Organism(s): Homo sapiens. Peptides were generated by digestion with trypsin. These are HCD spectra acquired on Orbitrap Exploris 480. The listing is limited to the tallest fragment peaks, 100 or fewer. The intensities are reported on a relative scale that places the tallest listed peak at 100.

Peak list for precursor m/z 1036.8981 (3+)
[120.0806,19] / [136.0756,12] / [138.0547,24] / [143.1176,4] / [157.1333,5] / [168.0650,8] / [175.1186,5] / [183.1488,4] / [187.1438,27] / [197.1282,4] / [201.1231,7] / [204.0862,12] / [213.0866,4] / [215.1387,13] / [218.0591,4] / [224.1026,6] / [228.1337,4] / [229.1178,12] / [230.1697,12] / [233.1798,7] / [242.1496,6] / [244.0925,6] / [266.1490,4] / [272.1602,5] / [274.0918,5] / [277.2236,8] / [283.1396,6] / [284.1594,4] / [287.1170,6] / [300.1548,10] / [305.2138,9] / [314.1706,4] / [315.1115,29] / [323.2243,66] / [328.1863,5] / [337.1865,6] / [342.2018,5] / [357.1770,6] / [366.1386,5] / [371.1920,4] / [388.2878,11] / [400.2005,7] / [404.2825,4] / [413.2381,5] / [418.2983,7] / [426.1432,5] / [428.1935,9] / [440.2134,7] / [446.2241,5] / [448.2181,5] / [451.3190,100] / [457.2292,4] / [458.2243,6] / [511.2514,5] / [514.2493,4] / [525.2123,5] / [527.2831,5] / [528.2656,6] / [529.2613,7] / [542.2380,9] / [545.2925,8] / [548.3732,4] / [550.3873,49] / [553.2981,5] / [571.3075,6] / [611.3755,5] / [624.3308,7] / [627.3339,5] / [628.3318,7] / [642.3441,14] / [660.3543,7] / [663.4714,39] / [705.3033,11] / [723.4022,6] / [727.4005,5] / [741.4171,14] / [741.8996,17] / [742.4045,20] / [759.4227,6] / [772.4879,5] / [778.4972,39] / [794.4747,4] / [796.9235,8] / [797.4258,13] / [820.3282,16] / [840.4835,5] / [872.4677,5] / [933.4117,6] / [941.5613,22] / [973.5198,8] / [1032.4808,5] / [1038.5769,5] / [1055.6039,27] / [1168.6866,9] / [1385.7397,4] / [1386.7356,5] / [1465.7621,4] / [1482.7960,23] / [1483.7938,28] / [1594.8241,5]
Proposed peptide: TISSSLAVVDLIDAIQPGC(cam)INYDLVK(tmtpro) [very strong, 99%]
Calculated monoisotopic mass: 3107.6749 Da
Explained intensity: 63%
Bond coverage: 13 of 25
Source protein: Plastin-3 (PLS3, P13797)
Location: 548-573
Taxon: Homo sapiens
Neutral mass: 3107.672 Da
Stretches of unproven order: T1-I2, S3-A7, V9-D10, L11-A14, I15-Q16, P17-C19
Fragment annotation:
451.3190: y1
550.3873: y2
663.4714: y3
778.4972: y4
315.1115: int PGC(cam)
1483.7938: y10 isotope
1055.6039: y6
187.1438: a2
1482.7960: y10
941.5613: y5
742.4045: y10++ isotope
741.8996: y10++
642.3441: b7-H2O
741.4171: b8-H2O
797.4258: y11-H2O++ isotope
215.1387: b2
136.0756: Y immonium
229.1178: int DL
705.3033: int PGC(cam)INY
300.1548: int IDA
428.1935: int PGC(cam)I
305.2138: intact tag
542.2380: int PGC(cam)IN
1168.6866: y7
973.5198: b10
796.9235: y11-H2O++
660.3543: b7
201.1231: int IS
283.1396: int QPG
759.4227: b8
458.2243: b5-H2O
571.3075: b6-H2O
242.1496: int IQ
328.1863: int VDL
1038.5769: y6-NH3
342.2018: int DLI
840.4835: b9-H2O
413.2381: int LIDA
1386.7356: b14 isotope
272.1602: int SLA
457.2292: int DLID
228.1337: int IN
197.1282: b2-H2O
371.1920: b4-H2O
1465.7621: y10-NH3
284.1594: b3-H2O
314.1706: int VVD
218.0591: int GC(cam)
1385.7397: b14